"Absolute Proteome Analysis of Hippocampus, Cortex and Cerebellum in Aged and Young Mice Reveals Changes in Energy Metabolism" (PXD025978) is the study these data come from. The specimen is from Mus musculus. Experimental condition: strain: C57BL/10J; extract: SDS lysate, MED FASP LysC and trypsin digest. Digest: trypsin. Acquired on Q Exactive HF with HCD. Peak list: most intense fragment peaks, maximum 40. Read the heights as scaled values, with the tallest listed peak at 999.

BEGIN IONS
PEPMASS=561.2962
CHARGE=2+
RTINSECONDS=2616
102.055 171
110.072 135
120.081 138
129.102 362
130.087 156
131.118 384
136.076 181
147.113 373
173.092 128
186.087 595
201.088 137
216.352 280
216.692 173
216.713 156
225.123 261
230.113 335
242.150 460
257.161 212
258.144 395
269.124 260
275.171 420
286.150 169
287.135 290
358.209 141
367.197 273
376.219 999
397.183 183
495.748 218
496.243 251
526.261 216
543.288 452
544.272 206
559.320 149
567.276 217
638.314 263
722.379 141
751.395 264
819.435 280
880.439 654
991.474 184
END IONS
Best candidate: LQELAAEGYK (firm)
Mods: none
Chemical formula: C50H80N12O17
Calculated monoisotopic mass: 1120.5764 Da
Precursor mass error: +1.3 ppm
Bonds covered: 7 of 9
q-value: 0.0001
Taxon: Mus musculus
Order not shown by the fragments: L1-Q2, G8-Y9
Fragment assignments: 880.439 y8 | 242.150 b2 | 147.113 y1 | 129.102 y1-H2O | 367.197 y3 | 751.395 y7 | 638.314 y6 | 225.123 b2-NH3 | 496.243 y4 | 495.748 y9-H2O++ | 567.276 y5 | 991.474 y9-NH3 | 136.076 imm. Y | 102.055 imm. E | 130.087 y1-NH3